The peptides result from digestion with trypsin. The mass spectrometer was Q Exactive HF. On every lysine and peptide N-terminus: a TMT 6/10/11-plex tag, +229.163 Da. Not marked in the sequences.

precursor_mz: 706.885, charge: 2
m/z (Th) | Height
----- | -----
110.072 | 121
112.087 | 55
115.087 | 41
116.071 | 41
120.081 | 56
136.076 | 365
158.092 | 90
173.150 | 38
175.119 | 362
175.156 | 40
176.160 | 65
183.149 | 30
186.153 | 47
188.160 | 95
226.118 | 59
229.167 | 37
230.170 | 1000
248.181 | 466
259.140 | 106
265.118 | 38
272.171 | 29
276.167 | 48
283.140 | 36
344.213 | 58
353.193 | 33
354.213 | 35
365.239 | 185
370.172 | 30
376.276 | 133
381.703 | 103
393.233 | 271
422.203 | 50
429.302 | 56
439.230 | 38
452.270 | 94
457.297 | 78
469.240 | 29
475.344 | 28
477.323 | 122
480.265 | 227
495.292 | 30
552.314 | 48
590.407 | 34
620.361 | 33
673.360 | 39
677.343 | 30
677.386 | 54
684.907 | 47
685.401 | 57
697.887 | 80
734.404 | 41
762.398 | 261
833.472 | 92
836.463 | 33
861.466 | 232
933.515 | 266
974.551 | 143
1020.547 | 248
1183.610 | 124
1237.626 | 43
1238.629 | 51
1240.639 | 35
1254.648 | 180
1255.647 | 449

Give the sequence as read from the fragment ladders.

Converting the precursor at m/z 706.885 (2+) to neutral mass gives 1411.755 Da.

y series, reading in from the C-terminus, initial value water plus a proton (19.018):
y1 175.119: +156.101 = R
y2 276.167: +101.048 = T
y3 439.230: +163.063 = Y
y4 552.314: +113.084 = L/I
y 836.463: +284.149 = a mass that would fit Q + R
y 933.515: +97.052 = P
y 1020.547: +87.032 = S
From the last y ion to the whole peptide (MH+): 392.22 = Y with the terminal +229.16

b series, read from the N-terminus, starting from a proton (1.007):
b1 393.233: +392.226 = Y with the terminal +229.16
b2 480.265: +87.032 = S
b 762.398: +282.133 = a gap of unknown composition
b 861.466: +99.068 = V
b 974.551: +113.085 = L/I
Whole peptide (MH+, less water) minus the last b ion: 420.20 = a gap of unknown composition

From b 762.398, y 836.463 and the neutral mass: 185.09 = a mass that would fit A + N, or G + Q

Sequence with mass gaps: YSP[gap 185.09]VLYTR. L = Leu or Ile.

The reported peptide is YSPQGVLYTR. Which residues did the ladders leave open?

185.09 = QG (calculated 185.080)
The peptide's calculated mass is 1411.766 Da.

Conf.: 99%
Ion assignments:
ion	m/z
R-NH3 immonium	112.087
Y immonium	136.076
y1-NH3	158.092
y1	175.119
PQ internal	226.118
intact tag	230.170
y2-NH3	259.140
YT internal	265.118
y2	276.167
PQG internal	283.140
a1	365.239
SPQG internal	370.172
b1	393.233
y3-NH3	422.203
y3	439.230
a2	452.270
b2	480.265
PQGVL internal	495.292
y4	552.314
precursor-H2O++	697.887
a5	734.404
b5	762.398
a6	833.472
y7	836.463
b6	861.466
y8	933.515
b7	974.551
y9	1020.547